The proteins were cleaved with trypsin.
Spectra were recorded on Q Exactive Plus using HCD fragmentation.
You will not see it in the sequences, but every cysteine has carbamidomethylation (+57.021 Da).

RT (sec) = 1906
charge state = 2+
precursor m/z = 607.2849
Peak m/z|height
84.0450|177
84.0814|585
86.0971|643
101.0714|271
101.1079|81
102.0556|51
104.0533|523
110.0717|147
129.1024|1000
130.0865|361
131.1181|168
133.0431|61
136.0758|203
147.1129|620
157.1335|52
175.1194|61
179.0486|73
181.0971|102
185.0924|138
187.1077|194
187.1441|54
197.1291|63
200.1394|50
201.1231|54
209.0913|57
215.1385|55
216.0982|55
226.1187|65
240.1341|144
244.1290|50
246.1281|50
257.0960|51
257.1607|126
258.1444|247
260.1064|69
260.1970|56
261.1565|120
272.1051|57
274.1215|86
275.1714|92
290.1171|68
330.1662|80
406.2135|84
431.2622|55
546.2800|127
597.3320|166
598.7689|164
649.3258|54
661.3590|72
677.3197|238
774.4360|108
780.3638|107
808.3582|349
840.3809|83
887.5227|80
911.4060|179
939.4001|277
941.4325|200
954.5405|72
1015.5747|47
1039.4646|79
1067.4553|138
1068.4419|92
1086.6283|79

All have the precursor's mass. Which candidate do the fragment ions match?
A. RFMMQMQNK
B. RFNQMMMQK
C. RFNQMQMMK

Candidate B, RFNQMMMQK.

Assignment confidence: 99%
Identified fragments: y1 at 147.1129, y2 at 275.1714, y3 at 406.2135, b4 at 546.2800, b5 at 677.3197, b6 at 808.3582, b7 at 939.4001, b8 at 1067.4553, y1-H2O at 129.1024, y1-NH3 at 130.0865, y2-H2O at 257.1607, y2-NH3 at 258.1444, a5 at 649.3258, a6 at 780.3638, a7 at 911.4060, a8 at 1039.4646, prec-NH3(2+) at 598.7689, imm(Q-NH3) at 84.0450, imm(K-NH3) at 84.0814, imm(Q) at 101.0714, imm(K) at 101.1079, imm(M) at 104.0533